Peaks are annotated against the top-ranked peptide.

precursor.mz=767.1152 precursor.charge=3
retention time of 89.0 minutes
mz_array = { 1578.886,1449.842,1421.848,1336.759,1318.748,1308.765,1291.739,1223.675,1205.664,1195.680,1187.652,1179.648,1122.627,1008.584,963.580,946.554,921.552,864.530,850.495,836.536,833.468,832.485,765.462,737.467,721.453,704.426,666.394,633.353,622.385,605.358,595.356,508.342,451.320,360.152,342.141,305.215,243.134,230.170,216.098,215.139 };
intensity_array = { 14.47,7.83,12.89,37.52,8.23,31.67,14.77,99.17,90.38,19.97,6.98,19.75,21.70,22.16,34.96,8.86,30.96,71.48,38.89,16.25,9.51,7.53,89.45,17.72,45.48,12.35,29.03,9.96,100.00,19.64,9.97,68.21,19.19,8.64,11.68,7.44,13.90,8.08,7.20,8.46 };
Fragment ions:
622.385 y3
1223.675 b12
1205.664 b12-18
765.462 b7
864.530 b8
508.342 y2
721.453 y4
850.495 y5
1336.759 b13
963.580 y6
1308.765 a13
921.552 b9
666.394 b6
1008.584 b10
1122.627 b11
1195.680 a12
605.358 y3-17
451.320 y1
737.467 a7
836.536 a8
1578.886 b15
243.134 IE internal
1421.848 a14
704.426 y4-17
595.356 b5
833.468 y5-17
946.554 y6-17
360.152 GSNT internal
215.139 TI internal
1318.748 b13-18
1449.842 b14
832.485 y5-18
305.215 tag ion
216.098 NT internal
Assignment: DRLPLAVVGSNTIIEVNGK[TMTpro] (99%)
Mods: a TMTpro tag on K19 | Molecular formula: C95[13C]7H176N26[15N]2O31 | Explained intensity: 94% | Backbone bonds with an ion: 14 of 18 | Observed mass: 2298.324 Da

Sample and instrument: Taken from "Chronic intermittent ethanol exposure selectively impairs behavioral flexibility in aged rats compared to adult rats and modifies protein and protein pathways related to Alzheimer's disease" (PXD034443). The sample was obtained from Rattus norvegicus. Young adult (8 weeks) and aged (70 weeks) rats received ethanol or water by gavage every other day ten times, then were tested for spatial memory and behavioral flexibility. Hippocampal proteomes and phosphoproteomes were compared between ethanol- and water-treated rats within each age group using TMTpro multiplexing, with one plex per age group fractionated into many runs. The sample: material: hippocampus; time: young adult (8 weeks old at start); tmt mix: ethanol gavage and water gavage rats; fraction: 3. Protein cleavage by trypsin. Which instrument? Q Exactive HF.